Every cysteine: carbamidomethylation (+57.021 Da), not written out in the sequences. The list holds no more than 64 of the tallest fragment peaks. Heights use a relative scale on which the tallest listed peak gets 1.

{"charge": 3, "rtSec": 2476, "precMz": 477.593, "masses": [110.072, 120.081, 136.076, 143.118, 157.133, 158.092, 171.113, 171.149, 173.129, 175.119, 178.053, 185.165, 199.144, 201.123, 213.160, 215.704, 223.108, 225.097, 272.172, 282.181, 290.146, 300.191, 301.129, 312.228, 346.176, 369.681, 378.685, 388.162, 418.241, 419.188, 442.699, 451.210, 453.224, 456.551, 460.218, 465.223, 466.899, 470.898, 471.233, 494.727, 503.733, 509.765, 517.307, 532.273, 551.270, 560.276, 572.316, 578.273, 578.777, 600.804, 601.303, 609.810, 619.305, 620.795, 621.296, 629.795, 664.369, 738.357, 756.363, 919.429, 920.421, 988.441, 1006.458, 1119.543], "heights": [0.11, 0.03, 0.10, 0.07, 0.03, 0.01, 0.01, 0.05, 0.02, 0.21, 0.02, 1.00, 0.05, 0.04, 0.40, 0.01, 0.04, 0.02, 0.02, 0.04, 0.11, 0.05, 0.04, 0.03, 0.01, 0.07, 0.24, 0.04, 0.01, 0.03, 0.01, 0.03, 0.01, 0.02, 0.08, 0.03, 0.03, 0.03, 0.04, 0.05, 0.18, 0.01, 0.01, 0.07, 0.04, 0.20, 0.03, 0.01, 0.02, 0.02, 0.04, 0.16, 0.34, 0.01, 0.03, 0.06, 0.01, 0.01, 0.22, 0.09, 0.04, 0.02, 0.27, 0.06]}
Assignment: LVVLSYHSLEDR (confidence 99%)
Mods: none
Molecular formula: C64H103N17O20
Monoisotopic mass: 1429.7565 Da
Measured neutral mass: 1429.757 Da
Order taken from the database: L1-V2
Ions assigned: 110.072 -> imm(H); 136.076 -> imm(Y); 158.092 -> y1-NH3; 171.149 -> int. VV-CO; 173.129 -> int. LS-CO; 175.119 -> y1; 185.165 -> a2; 199.144 -> int. VV; 201.123 -> int. LS; 213.160 -> b2; 225.097 -> int. HS; 282.181 -> int. VLS-H2O; 290.146 -> y2; 300.191 -> int. VLS; 301.129 -> int. YH; 312.228 -> b3; 369.681 -> y6-H2O^2; 378.685 -> y6^2; 388.162 -> int. SYH; 419.188 -> y3; 451.210 -> y7-H2O^2; 460.218 -> y7^2; 494.727 -> y8-H2O^2; 503.733 -> y8^2; 532.273 -> y4; 551.270 -> y9-H2O^2; 560.276 -> y9^2; 600.804 -> y10-H2O^2; 609.810 -> y10^2; 619.305 -> y5; 738.357 -> y6-H2O; 756.363 -> y6; 919.429 -> y7; 988.441 -> y8-H2O; 1006.458 -> y8; 1119.543 -> y9

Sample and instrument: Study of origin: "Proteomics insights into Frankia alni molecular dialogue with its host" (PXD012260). Organism: Frankia alni ACN14a. The sample: strain: ACN14a. Digestion of the proteins employed trypsin. Which instrument? Q Exactive.